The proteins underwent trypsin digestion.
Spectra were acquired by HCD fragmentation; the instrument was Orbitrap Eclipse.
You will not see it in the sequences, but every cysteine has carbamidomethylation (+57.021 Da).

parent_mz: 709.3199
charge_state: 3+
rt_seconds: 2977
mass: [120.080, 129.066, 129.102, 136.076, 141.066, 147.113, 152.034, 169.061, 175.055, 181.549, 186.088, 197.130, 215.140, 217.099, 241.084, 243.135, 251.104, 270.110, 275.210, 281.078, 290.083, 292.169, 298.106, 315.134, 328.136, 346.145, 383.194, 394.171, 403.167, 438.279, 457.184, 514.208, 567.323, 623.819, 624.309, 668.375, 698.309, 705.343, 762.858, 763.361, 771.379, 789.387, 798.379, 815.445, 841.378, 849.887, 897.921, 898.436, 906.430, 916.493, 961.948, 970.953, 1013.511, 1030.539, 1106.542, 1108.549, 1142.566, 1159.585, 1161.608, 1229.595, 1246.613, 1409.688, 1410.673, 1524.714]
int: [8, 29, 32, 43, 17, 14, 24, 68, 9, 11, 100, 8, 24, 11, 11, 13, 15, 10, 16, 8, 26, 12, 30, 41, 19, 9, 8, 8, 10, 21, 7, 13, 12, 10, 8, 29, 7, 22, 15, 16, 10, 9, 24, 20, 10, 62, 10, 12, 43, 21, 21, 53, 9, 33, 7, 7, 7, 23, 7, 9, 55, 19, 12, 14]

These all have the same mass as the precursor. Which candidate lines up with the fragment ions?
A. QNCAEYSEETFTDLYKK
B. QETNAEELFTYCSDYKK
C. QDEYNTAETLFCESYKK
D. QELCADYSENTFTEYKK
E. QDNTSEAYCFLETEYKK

D

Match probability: 99%
Interpreted peaks: y1 at 147.11; y2 at 275.21; y3 at 438.28; y4 at 567.32; y5 at 668.38; y6 at 815.45; y7 at 916.49; y8 at 1030.54; y9 at 1159.59; y10 at 1246.61; y10 2+ at 623.82; y11 at 1409.69; y11 2+ at 705.34; y12 at 1524.71; y12 2+ at 762.86; y13 2+ at 798.38; y8-NH3 at 1013.51; y9-NH3 at 1142.57; y10-NH3 at 1229.60; b2-NH3 at 241.08; b4-NH3 at 514.21; imm. F at 120.08; imm. Y at 136.08; y12 2+ 13C at 763.36